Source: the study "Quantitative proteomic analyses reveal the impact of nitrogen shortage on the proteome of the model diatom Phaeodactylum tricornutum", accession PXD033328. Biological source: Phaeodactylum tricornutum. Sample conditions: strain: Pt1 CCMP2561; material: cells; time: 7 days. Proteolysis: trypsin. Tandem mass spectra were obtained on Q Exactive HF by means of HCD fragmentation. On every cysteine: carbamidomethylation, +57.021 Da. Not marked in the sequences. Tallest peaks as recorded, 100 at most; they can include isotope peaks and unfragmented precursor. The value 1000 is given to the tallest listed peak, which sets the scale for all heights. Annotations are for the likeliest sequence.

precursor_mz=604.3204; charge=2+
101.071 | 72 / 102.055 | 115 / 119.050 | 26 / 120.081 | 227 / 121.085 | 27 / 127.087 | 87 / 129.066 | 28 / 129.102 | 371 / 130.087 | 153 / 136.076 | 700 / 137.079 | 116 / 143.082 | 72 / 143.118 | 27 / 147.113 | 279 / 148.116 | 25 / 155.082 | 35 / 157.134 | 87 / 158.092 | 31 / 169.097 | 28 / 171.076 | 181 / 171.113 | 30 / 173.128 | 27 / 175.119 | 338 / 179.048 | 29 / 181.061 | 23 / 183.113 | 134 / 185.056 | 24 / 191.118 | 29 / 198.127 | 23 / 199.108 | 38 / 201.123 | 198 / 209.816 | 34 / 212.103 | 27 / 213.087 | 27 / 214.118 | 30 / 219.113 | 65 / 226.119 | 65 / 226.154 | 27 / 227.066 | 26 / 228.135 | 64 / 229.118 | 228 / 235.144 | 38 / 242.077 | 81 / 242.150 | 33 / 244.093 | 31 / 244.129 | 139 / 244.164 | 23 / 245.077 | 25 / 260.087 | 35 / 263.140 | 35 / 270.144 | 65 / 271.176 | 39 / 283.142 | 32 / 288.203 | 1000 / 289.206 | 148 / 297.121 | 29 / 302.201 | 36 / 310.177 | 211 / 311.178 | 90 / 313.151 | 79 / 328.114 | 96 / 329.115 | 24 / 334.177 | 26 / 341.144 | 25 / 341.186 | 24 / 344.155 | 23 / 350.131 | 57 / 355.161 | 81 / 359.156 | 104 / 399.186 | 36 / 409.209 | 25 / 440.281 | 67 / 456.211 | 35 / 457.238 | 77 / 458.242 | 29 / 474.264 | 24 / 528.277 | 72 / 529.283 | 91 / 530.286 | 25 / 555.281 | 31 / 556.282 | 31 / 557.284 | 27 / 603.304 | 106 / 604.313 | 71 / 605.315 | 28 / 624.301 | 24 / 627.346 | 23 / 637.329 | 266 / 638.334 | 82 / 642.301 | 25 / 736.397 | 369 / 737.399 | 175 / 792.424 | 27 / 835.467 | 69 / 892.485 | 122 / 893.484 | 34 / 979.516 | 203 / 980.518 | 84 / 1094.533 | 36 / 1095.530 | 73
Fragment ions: 175.119 is y1 +R, 288.203 is y2 +I, 474.264 is y4 +AD, 637.329 is y5 +Y, 736.397 is y6 +V, 835.467 is y7 +V, 892.485 is y8 +G, 979.516 is y9 +S, 1094.533 is y10 +D, 229.118 is b2 +LD, 158.092 is y1-NH3, 271.176 is y2-NH3, 457.238 is y4-NH3, 355.161 is b4-H2O, 201.123 is a2, 226.119 is int SGV-H2O, 235.144 is int VY-CO, 242.077 is int DSG-H2O, 244.129 is int SGV, 260.087 is int DSG, 263.140 is int VY, 334.177 is int VYA, 350.131 is int YAD, 359.156 is int DSGV, 136.076 is Imm-Y, 137.079 is Imm-Y isotope, 289.206 is y2 isotope, 458.242 is y4-NH3 isotope, 638.334 is y5 isotope, 737.399 is y6 isotope, 893.484 is y8 isotope, 980.518 is y9 isotope
Sequence: LDSGVVYADIR
Certainty: 99%
Formula: C53H86N14O18 | Calculated mass: 1206.6245 Da | Share of listed intensity explained: 55% | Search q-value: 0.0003 | Protein: peptidylprolyl isomerase (PTTT1_LOCUS1985, A0A8J9RY31) | Protein positions: 15-25 | Residues the ladder does not order: A8-D9